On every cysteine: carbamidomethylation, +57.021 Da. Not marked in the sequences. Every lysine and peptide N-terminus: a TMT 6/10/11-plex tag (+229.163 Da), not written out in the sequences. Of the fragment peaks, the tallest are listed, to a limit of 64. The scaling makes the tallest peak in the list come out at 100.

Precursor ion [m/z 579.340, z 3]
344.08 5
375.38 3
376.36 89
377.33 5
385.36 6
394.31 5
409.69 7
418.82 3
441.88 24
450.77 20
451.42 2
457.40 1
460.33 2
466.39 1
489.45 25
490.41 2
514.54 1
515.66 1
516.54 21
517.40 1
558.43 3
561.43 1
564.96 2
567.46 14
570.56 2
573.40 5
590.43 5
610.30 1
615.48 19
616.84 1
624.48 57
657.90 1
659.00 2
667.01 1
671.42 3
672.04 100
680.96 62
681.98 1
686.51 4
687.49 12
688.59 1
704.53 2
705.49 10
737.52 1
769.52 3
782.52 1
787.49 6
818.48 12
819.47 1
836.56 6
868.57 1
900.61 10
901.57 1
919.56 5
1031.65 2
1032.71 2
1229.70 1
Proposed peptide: NITQTLMDTLK
Confidence in the match: 0.99
Modifications: only the fixed ones; Formula: C70[13C]8H136N16[15N]2O23S; Calculated mass: 1734.9956 Da; Bonds covered: 9 of 10; Protein match: Rab3 GTPase-activating protein non-catalytic subunit (RAB3GAP2, Q9H2M9); Organism: Homo sapiens
Identified fragments: 672.04 -> b10-H2O(2+), 376.36 -> y1, 680.96 -> b10(2+), 624.48 -> b9(2+), 489.45 -> y2, 441.88 -> b6-H2O(2+), 516.54 -> b7(2+), 450.77 -> b6(2+), 615.48 -> b9-H2O(2+), 687.49 -> y4-H2O, 818.48 -> y5-H2O, 900.61 -> b6, 705.49 -> y4, 385.36 -> b5-H2O(2+), 787.49 -> b5, 836.56 -> y5, 590.43 -> y3, 377.33 -> y1 13C, 394.31 -> b5(2+), 686.51 -> b4, 418.82 -> y5(2+), 769.52 -> b5-H2O, 558.43 -> b3, 564.96 -> b8-H2O(2+), 490.41 -> y2 13C, 1031.65 -> b7, 819.47 -> y5-H2O 13C, 688.59 -> y4-H2O 13C, 901.57 -> b6 13C, 457.40 -> b2

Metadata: The sample is from Homo sapiens. Recorded for this sample: run type: fraction series; strain: Jurkat; material: cells; health: T-cell acute lymphoblastic leukemia cell line; time: 4 hours; tmt channels: vehicle (DMSO) x3, ALV1 1 µM, ALV2 1 µM; fraction: 12. Proteolysis: trypsin. Note that the data were acquired on Orbitrap Fusion Lumos with CID fragmentation. Expect fragment mass errors of up to 0.5 m/z.